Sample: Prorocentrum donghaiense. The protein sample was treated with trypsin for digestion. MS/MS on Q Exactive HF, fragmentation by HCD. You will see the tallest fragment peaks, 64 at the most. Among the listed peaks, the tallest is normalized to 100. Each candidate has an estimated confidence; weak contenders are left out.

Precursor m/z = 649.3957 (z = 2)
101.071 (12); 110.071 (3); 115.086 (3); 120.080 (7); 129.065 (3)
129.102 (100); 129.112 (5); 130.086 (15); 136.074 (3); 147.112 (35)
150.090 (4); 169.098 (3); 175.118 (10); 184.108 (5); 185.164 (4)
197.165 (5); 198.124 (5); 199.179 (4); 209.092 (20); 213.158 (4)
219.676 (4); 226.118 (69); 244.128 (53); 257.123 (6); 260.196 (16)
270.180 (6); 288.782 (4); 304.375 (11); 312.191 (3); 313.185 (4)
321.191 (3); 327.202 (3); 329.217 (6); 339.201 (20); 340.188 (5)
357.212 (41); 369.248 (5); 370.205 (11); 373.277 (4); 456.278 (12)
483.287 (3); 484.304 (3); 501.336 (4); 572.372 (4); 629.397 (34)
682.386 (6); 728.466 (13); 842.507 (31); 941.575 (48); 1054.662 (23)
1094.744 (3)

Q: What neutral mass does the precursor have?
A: (m/z − 1.00728) × 2 = 1296.777 Da.

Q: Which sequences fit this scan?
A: DKIVNVGAQLIK [very high, 99%]

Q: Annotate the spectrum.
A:
y1 +K: 147.11
y2 +I: 260.20
y3 +L: 373.28
y4 +Q: 501.34
y5 +A: 572.37
y6 +G: 629.40
y7 +V: 728.47
y8 +N: 842.51
y9 +V: 941.58
y10 +I: 1054.66
b2 +DK: 244.13
b3 +I: 357.21
b4 +V: 456.28
y1-18: 129.10
y1-17: 130.09
b2-18: 226.12
b3-18: 339.20
b3-17: 340.19
a3: 329.22
internal GA: 129.07
internal IV-28: 185.16
internal IV: 213.16
internal GAQ: 257.12
internal VNV: 313.19
internal IVN: 327.20
internal VNVG: 370.21
Imm-Q: 101.07